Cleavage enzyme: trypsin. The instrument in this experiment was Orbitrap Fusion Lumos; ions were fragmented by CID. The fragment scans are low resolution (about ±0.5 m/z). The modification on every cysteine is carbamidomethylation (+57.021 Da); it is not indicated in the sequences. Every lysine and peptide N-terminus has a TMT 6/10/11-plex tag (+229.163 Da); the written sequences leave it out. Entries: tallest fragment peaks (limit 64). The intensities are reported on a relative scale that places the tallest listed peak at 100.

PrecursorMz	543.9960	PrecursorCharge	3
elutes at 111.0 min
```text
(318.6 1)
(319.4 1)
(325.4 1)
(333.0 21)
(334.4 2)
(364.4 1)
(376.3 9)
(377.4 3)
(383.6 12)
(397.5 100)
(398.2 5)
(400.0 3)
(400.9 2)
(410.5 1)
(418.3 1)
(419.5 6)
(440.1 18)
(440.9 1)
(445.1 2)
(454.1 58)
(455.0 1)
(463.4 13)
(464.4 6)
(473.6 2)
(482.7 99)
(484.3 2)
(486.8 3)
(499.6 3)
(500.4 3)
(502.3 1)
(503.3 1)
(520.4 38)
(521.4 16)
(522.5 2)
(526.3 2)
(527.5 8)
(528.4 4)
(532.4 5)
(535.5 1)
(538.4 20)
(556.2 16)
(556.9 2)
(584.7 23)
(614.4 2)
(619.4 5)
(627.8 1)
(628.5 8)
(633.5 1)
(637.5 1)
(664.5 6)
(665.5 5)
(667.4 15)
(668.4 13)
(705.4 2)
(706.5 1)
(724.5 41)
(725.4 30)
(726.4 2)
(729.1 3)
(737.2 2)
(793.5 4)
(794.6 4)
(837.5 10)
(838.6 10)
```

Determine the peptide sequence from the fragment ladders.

The 3+ precursor ion, m/z 543.9960, has neutral mass 1628.966 Da.

y series, C-terminal end first, starting from the mass of water plus a proton (19.018):
y1 376.3: +357.3 = K(+229.16)
y2 463.4: +87.1 = S
y3 520.4: +57.0 = G
y4 667.4: +147.0 = F
y5 724.5: +57.1 = G
y6 837.5: +113.0 = L/I
From the final y ion to the whole peptide (MH+): 792.5 = an open gap

b series read N-terminus first; origin at a proton (1.007):
b 527.5: +526.5 = a gap consistent with C(+57.02) + H, after taking off the terminal +229.16
b 664.5: +137.0 = H
b 793.5: +129.0 = E

From these steps alone: <gap 526.5>HELGFGSK. L is written for L/I.

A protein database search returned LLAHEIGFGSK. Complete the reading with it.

The gap of 526.5 is [+229.1629]-LLA, calculated 526.368.
The peptide's calculated mass is 1628.966 Da.

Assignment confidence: 0.99
Labelled peaks: 333.0 b4^2, 376.3 y1, 377.4 y1 isotope, 397.5 b5^2, 419.5 y6^2, 454.1 b6^2, 463.4 y2, 482.7 b7^2, 520.4 y3, 521.4 y3 isotope, 527.5 b3, 528.4 b3 isotope, 538.4 precursor-H2O^3, 556.2 b8^2, 584.7 b9^2, 664.5 b4, 667.4 y4, 724.5 y5, 793.5 b5, 837.5 y6